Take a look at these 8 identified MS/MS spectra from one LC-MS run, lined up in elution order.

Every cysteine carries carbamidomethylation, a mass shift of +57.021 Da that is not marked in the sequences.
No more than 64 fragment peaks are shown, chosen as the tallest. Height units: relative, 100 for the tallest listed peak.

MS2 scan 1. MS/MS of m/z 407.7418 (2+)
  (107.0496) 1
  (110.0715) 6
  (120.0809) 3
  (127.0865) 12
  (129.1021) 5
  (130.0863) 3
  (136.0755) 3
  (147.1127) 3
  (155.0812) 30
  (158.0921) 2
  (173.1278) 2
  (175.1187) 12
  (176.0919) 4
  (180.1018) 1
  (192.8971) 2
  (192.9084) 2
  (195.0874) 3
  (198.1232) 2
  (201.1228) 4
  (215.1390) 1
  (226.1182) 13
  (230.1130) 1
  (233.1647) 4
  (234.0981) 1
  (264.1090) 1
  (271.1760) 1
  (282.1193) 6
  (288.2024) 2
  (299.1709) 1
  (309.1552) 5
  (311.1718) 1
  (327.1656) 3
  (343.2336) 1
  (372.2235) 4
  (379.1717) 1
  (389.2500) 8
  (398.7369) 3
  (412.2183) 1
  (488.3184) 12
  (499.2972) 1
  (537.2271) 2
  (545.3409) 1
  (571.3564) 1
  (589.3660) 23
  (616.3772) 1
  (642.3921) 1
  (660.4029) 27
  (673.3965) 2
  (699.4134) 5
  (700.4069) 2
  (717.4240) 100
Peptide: PGATVTLR [confident, 99%]
Mods: none
Theoretical neutral mass: 813.4709 Da
From protein: Macrophage colony-stimulating factor 1 receptor (CSF1R, P07333)
Ion assignments:
| m/z | ion |
|---|---|
| 127.0865 | a2 |
| 155.0812 | b2 |
| 158.0921 | y1-NH3 |
| 173.1278 | int(TV-CO) |
| 175.1187 | y1 |
| 198.1232 | a3 |
| 201.1228 | int(TV) |
| 215.1390 | int(TL) |
| 226.1182 | b3 |
| 230.1130 | int(GAT) |
| 271.1760 | y2-NH3 |
| 288.2024 | y2 |
| 299.1709 | a4 |
| 309.1552 | b4-H2O |
| 327.1656 | b4 |
| 372.2235 | y3-NH3 |
| 389.2500 | y3 |
| 398.7369 | precursor-H2O^2 |
| 488.3184 | y4 |
| 571.3564 | y5-H2O |
| 589.3660 | y5 |
| 642.3921 | y6-H2O |
| 660.4029 | y6 |
| 699.4134 | y7-H2O |
| 717.4240 | y7 |

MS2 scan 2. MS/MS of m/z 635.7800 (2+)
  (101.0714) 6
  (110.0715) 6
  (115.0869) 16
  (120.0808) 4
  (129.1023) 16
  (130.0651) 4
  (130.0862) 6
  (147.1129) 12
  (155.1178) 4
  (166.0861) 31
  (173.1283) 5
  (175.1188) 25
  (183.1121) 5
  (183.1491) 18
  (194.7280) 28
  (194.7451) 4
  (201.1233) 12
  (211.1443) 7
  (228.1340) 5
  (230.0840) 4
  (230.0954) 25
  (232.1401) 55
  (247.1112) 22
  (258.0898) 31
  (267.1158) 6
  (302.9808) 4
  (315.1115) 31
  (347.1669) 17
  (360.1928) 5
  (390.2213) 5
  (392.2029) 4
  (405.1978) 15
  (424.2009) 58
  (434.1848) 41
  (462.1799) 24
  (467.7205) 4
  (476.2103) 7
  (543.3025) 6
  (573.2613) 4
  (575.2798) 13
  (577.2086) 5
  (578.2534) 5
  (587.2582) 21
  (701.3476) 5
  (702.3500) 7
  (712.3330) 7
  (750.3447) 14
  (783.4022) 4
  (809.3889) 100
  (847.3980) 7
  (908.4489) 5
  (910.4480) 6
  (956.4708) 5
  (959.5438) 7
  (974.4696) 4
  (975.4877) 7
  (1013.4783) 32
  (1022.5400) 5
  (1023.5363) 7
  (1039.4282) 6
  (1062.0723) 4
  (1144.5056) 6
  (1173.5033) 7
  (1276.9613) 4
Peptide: PCGFPHVEN[Deamidated]GR [probable, 90%]
Mods: deamidation on N9
Theoretical neutral mass: 1269.5561 Da
From protein: Coagulation factor XIII B chain (F13B, P05160)
Ion assignments:
| m/z | ion |
|---|---|
| 110.0715 | imm H |
| 120.0808 | imm F |
| 175.1188 | y1 |
| 230.0954 | a2 |
| 232.1401 | y2 |
| 258.0898 | b2 |
| 315.1115 | b3 |
| 347.1669 | y3 |
| 405.1978 | y7^2 |
| 434.1848 | a4 |
| 462.1799 | b4 |
| 476.2103 | y4 |
| 575.2798 | y5 |
| 578.2534 | y10-H2O^2 |
| 587.2582 | y10^2 |
| 712.3330 | y6 |
| 809.3889 | y7 |
| 1013.4783 | y9 |
| 1039.4282 | b9 |
| 1173.5033 | y10 |

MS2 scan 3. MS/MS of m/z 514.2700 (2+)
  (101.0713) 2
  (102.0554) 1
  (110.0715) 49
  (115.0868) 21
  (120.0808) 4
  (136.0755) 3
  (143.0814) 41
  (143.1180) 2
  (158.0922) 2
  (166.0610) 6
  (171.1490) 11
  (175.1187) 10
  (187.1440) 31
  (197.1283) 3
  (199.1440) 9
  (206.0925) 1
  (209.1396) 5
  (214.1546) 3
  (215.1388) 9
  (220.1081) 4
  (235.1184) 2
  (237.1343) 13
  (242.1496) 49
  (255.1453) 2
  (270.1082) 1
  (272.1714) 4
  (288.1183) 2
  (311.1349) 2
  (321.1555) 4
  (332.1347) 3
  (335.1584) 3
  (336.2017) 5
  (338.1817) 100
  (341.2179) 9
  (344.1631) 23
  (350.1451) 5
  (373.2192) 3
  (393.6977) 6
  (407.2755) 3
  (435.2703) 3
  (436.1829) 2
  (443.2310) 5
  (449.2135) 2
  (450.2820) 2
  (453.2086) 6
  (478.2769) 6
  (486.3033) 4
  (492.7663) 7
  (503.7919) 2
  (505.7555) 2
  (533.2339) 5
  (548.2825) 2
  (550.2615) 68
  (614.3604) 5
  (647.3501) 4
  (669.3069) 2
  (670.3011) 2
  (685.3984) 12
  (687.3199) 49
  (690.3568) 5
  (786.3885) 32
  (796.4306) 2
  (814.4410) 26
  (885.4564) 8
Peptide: [Carbamyl]-VVVHPDYR [confident, 99%]
Mods: carbamylation on the N-terminus
Theoretical neutral mass: 1026.5247 Da
From protein: Complement C1r subcomponent-like protein (C1RL, Q9NZP8)
Ion assignments:
| m/z | ion |
|---|---|
| 110.0715 | imm H |
| 115.0868 | a1 |
| 136.0755 | imm Y |
| 143.0814 | b1 |
| 158.0922 | y1-NH3 |
| 171.1490 | int(VV-CO) |
| 175.1187 | y1 |
| 199.1440 | int(VV) |
| 209.1396 | int(VH-CO) |
| 214.1546 | a2 |
| 235.1184 | int(HP) |
| 237.1343 | int(VH) |
| 242.1496 | b2 |
| 321.1555 | y2-NH3 |
| 335.1584 | y5-H2O^2 |
| 336.2017 | int(VVH) |
| 338.1817 | y2 |
| 341.2179 | b3 |
| 344.1631 | y5^2 |
| 350.1451 | int(HPD) |
| 393.6977 | y6^2 |
| 436.1829 | y3-NH3 |
| 443.2310 | y7^2 |
| 449.2135 | int(VHPD) |
| 450.2820 | a4 |
| 453.2086 | y3 |
| 478.2769 | b4 |
| 505.7555 | precursor-NH3^2 |
| 533.2339 | y4-NH3 |
| 550.2615 | y4 |
| 669.3069 | y5-H2O |
| 687.3199 | y5 |
| 690.3568 | b6 |
| 786.3885 | y6 |
| 885.4564 | y7 |

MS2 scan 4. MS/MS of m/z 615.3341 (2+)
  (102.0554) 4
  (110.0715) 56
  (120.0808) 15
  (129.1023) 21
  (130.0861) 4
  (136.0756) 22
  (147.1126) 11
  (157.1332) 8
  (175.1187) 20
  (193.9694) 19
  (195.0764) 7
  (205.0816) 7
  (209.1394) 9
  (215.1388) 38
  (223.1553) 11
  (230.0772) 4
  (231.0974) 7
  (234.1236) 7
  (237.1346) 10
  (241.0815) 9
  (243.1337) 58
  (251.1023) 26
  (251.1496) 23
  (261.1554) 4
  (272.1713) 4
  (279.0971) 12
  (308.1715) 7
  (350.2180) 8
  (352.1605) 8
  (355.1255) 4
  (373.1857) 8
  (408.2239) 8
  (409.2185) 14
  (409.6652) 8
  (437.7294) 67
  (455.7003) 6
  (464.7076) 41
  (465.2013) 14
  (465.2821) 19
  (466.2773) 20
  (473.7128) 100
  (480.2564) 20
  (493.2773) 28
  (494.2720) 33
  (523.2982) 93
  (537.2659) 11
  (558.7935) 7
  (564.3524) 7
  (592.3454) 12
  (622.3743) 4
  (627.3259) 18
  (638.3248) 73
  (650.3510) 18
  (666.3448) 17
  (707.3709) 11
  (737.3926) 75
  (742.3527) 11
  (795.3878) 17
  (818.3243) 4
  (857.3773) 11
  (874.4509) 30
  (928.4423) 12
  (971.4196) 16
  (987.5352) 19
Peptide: LELHVDGPPPR [confident, 99%]
Mods: none
Theoretical neutral mass: 1228.6564 Da
From protein: Alpha-1B-glycoprotein (A1BG, P04217)
Ion assignments:
| m/z | ion |
|---|---|
| 102.0554 | imm E |
| 110.0715 | imm H |
| 175.1187 | y1 |
| 209.1394 | int(HV-CO) |
| 215.1388 | a2 |
| 223.1553 | int(LH-CO) |
| 237.1346 | int(HV) |
| 243.1337 | b2 |
| 251.1496 | int(LH) |
| 272.1713 | y2 |
| 350.2180 | int(LHV) |
| 352.1605 | int(HVD) |
| 437.7294 | y8^2 |
| 465.2821 | a4 |
| 466.2773 | y4 |
| 493.2773 | b4 |
| 494.2720 | y9^2 |
| 523.2982 | y5 |
| 558.7935 | y10^2 |
| 564.3524 | a5 |
| 592.3454 | b5 |
| 638.3248 | y6 |
| 707.3709 | b6 |
| 737.3926 | y7 |
| 874.4509 | y8 |
| 987.5352 | y9 |

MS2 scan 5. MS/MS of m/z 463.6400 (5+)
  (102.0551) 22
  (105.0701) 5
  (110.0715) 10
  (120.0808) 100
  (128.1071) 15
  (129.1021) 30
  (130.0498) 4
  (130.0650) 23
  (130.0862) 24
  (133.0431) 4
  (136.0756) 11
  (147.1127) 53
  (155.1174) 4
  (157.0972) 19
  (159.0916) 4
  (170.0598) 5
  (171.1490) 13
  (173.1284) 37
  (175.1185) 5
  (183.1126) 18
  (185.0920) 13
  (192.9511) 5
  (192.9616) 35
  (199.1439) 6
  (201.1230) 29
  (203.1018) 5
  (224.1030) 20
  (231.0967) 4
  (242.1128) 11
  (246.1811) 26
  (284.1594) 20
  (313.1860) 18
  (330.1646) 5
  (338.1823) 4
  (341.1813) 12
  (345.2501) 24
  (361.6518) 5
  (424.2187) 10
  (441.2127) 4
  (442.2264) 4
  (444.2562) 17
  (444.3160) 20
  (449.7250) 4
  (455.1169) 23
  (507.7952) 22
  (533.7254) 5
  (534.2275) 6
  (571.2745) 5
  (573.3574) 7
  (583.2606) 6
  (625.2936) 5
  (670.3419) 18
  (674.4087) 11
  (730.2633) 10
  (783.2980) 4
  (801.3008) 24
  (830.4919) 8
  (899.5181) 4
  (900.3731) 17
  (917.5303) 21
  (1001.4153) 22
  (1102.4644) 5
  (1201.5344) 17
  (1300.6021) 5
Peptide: VTTVASHTSDSDVPSGVTEVVVK [confident, 99%]
Mods: none
Theoretical neutral mass: 2313.1700 Da
From protein: Clusterin (CLU, P10909)
Ion assignments:
| m/z | ion |
|---|---|
| 102.0551 | imm E |
| 110.0715 | imm H |
| 129.1021 | y1-H2O |
| 130.0862 | y1-NH3 |
| 147.1127 | y1 |
| 173.1284 | y3^2 |
| 183.1126 | b2-H2O |
| 201.1230 | b2 |
| 224.1030 | int(PSG-H2O) |
| 242.1128 | int(PSG) |
| 246.1811 | y2 |
| 284.1594 | b3-H2O |
| 330.1646 | int(VTE) |
| 341.1813 | int(VPSG) |
| 345.2501 | y3 |
| 442.2264 | int(PSGVT) |
| 444.3160 | y4 |
| 507.7952 | y10^2 |
| 571.2745 | int(PSGVTE) |
| 573.3574 | y5 |
| 674.4087 | y6 |
| 830.4919 | y8 |
| 899.5181 | y9-H2O |
| 917.5303 | y9 |
| 1201.5344 | b12 |
| 1300.6021 | b13 |

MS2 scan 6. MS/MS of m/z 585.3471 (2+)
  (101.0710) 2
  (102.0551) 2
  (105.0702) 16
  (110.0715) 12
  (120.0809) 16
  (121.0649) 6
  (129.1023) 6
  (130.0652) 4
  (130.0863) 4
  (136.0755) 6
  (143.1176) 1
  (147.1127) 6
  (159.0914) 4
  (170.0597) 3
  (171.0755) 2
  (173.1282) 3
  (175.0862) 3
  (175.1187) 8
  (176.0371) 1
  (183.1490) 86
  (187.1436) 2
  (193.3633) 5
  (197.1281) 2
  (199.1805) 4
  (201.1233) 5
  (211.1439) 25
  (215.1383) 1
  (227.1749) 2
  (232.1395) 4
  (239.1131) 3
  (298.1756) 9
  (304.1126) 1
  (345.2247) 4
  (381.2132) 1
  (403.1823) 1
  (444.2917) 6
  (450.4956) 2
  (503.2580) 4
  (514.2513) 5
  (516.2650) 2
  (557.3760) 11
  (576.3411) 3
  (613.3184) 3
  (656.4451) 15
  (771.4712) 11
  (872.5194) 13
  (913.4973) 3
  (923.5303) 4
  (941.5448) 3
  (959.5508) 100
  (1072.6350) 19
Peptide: PISTDVIVLGR [confident, 99%]
Mods: none
Theoretical neutral mass: 1168.6816 Da
From protein: Immunoglobulin superfamily DCC subclass member 4 (IGDCC4, Q8TDY8)
Ion assignments:
| m/z | ion |
|---|---|
| 173.1282 | int(IS-CO) |
| 175.1187 | y1 |
| 183.1490 | a2 |
| 201.1233 | int(IS) |
| 211.1439 | b2 |
| 232.1395 | y2 |
| 298.1756 | b3 |
| 304.1126 | int(STD) |
| 345.2247 | y3 |
| 381.2132 | b4-H2O |
| 403.1823 | int(STDV) |
| 444.2917 | y4 |
| 514.2513 | b5 |
| 557.3760 | y5 |
| 576.3411 | precursor-H2O^2 |
| 613.3184 | b6 |
| 656.4451 | y6 |
| 771.4712 | y7 |
| 872.5194 | y8 |
| 941.5448 | y9-H2O |
| 959.5508 | y9 |
| 1072.6350 | y10 |

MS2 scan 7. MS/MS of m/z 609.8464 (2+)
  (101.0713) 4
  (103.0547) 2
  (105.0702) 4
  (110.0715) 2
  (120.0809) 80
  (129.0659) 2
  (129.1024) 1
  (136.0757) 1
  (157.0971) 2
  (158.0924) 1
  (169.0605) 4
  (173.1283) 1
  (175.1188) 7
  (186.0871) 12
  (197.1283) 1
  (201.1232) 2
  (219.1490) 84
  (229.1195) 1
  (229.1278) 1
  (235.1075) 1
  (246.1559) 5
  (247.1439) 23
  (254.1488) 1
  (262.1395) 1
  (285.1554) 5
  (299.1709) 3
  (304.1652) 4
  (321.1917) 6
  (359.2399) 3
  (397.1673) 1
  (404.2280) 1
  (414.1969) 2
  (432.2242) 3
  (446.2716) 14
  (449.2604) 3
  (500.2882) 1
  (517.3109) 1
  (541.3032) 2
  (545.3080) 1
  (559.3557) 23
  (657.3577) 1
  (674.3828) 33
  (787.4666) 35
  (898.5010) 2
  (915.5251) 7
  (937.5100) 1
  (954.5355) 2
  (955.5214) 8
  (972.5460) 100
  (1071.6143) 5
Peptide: FVGQLDISIAR [confident, 99%]
Mods: none
Theoretical neutral mass: 1217.6768 Da
From protein: Collectin-10 (COLEC10, Q9Y6Z7)
Ion assignments:
| m/z | ion |
|---|---|
| 101.0713 | imm Q |
| 120.0809 | imm F |
| 129.1024 | int(VG-CO) |
| 157.0971 | int(VG) |
| 158.0924 | y1-NH3 |
| 173.1283 | int(IS-CO) |
| 175.1188 | y1 |
| 186.0871 | int(GQ) |
| 201.1232 | int(IS) |
| 219.1490 | a2 |
| 229.1195 | int(LD) |
| 229.1278 | y2-NH3 |
| 246.1559 | y2 |
| 247.1439 | b2 |
| 285.1554 | int(VGQ) |
| 299.1709 | int(GQL) |
| 304.1652 | b3 |
| 359.2399 | y3 |
| 404.2280 | a4 |
| 414.1969 | int(GQLD) |
| 432.2242 | b4 |
| 446.2716 | y4 |
| 449.2604 | y8-H2O^2 |
| 517.3109 | a5 |
| 545.3080 | b5 |
| 559.3557 | y5 |
| 657.3577 | y6-NH3 |
| 674.3828 | y6 |
| 787.4666 | y7 |
| 898.5010 | y8-NH3 |
| 915.5251 | y8 |
| 954.5355 | y9-H2O |
| 955.5214 | b9-H2O |
| 972.5460 | y9 |
| 1071.6143 | y10 |

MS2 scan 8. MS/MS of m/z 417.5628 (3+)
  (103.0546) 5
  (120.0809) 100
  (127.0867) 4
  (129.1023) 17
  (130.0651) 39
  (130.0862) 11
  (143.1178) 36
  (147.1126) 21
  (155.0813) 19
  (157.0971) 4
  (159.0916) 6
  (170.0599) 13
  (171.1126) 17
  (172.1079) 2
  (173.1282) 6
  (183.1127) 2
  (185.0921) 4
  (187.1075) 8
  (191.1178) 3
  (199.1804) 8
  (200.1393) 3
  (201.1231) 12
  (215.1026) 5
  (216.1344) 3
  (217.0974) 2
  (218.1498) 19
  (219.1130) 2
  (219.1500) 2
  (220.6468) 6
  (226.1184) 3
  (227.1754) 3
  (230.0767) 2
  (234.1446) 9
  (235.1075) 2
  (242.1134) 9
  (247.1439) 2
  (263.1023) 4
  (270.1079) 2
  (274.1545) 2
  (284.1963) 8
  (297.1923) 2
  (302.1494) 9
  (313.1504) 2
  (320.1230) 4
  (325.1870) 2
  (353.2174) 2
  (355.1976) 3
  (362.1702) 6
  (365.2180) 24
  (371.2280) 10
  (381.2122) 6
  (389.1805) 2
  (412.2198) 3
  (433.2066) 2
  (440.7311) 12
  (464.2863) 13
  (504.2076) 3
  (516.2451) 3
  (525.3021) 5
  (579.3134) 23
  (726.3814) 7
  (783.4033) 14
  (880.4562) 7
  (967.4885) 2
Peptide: AVISPGFDVFAK [confident, 99%]
Mods: none
Theoretical neutral mass: 1249.6707 Da
From protein: Complement C2 (C2, P06681)
Ion assignments:
| m/z | ion |
|---|---|
| 120.0809 | imm F |
| 127.0867 | int(PG-CO) |
| 129.1023 | y1-H2O |
| 130.0862 | y1-NH3 |
| 143.1178 | a2 |
| 147.1126 | y1 |
| 155.0813 | int(PG) |
| 157.0971 | int(SP-CO) |
| 171.1126 | b2 |
| 183.1127 | y3^2 |
| 185.0921 | int(SP) |
| 187.1075 | int(DV-CO) |
| 191.1178 | int(FA-CO) |
| 200.1393 | y2-H2O |
| 201.1231 | y2-NH3 |
| 215.1026 | int(DV) |
| 218.1498 | y2 |
| 219.1130 | int(FA) |
| 219.1500 | int(VF-CO) |
| 235.1075 | int(FD-CO) |
| 242.1134 | int(SPG) |
| 247.1439 | int(VF) |
| 263.1023 | int(FD) |
| 284.1963 | b3 |
| 302.1494 | int(PGF) |
| 320.1230 | int(GFD) |
| 353.2174 | b4-H2O |
| 355.1976 | int(ISPG) |
| 362.1702 | int(FDV) |
| 365.2180 | y3 |
| 371.2280 | b4 |
| 389.1805 | int(SPGF) |
| 433.2066 | int(DVFA) |
| 440.7311 | y8^2 |
| 464.2863 | y4 |
| 516.2451 | int(PGFDV) |
| 525.3021 | b6 |
| 579.3134 | y5 |
| 726.3814 | y6 |
| 783.4033 | y7 |
| 880.4562 | y8 |
| 967.4885 | y9 |

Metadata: Species sampled: Homo sapiens. The sample: extract: depleted plasma, basic reversed-phase peptide fraction; fraction: 5. The proteins underwent trypsin digestion. Method used for fragmentation: HCD.